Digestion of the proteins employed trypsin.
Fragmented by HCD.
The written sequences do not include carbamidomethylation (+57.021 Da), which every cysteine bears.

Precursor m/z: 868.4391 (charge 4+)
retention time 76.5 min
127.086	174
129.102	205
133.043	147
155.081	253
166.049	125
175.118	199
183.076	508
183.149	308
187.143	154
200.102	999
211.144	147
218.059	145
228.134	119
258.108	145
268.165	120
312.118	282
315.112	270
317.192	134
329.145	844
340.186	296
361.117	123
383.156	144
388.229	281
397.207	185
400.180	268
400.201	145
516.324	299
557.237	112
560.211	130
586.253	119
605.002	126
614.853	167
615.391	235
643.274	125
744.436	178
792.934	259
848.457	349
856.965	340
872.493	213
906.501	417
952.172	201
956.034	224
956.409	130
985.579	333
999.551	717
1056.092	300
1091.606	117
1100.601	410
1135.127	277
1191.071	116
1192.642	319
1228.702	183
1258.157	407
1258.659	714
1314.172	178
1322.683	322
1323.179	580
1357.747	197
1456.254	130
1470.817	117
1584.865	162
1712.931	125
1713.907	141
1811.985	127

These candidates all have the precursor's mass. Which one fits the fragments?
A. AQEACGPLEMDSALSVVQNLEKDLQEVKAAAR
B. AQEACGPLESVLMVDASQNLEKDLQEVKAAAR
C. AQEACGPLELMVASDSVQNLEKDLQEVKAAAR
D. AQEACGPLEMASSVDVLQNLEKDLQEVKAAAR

A, that is, AQEACGPLEMDSALSVVQNLEKDLQEVKAAAR. Series b and y, matched ions: 34 for A, 26 for B, 28 for C and 27 for D.

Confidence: 99%
Fragment ions:
127.09: int GP-CO
133.04: imm(C(cam))
155.08: int GP
175.12: y(1)
183.08: b(2)-NH3
183.15: int PL-CO
200.10: b(2)
211.14: int PL
218.06: int CG
228.13: int VQ
258.11: int QE
268.17: int GPL
312.12: b(3)-NH3
315.11: int CGP
317.19: y(3)
329.15: b(3)
340.19: int PLE
361.12: int EAC
383.16: b(4)-NH3
388.23: y(4)
397.21: int GPLE
400.18: b(4)
516.32: y(5)
560.21: b(5)
586.25: int PLEMD
614.85: y(11)²⁺
615.39: y(6)
744.44: y(7)
792.93: y(14)²⁺
848.46: y(15)-NH3²⁺
856.97: y(15)²⁺
872.49: y(8)
906.50: y(16)²⁺
952.17: y(26)³⁺
956.03: y(17)²⁺
956.41: b(9)
985.58: y(9)
999.55: y(18)²⁺
1056.09: y(19)²⁺
1091.61: y(20)²⁺
1100.60: y(10)
1135.13: y(21)²⁺
1192.64: y(22)²⁺
1228.70: y(11)
1258.16: y(23)²⁺
1258.66: y(23)²⁺ iso1
1314.17: y(24)-NH3²⁺
1322.68: y(24)²⁺
1323.18: y(24)²⁺ iso1
1357.75: y(12)
1456.25: y(27)²⁺
1470.82: y(13)
1584.87: y(14)
1712.93: y(15)
1811.99: y(16)